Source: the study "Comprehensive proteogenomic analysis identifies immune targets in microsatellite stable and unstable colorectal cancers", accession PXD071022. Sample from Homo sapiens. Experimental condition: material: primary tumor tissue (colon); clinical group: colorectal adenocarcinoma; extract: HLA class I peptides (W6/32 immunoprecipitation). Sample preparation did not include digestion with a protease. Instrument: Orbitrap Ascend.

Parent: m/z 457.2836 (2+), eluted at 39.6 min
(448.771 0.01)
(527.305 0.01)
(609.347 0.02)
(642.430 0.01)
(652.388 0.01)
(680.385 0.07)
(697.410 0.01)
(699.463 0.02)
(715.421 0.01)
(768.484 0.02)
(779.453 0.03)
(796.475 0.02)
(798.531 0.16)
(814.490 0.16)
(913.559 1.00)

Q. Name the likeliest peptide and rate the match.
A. DRVRVAVV [99%]

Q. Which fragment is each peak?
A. 448.771 [parent-NH3++], 527.305 [b4], 609.347 [b5-NH3], 642.430 [y6], 680.385 [b6-NH3], 697.410 [b6], 768.484 [a7], 779.453 [b7-NH3], 796.475 [b7], 798.531 [y7], 913.559 [parent]

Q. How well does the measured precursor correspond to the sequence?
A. With a calculated m/z of 457.2825, the error comes to +2.3 ppm.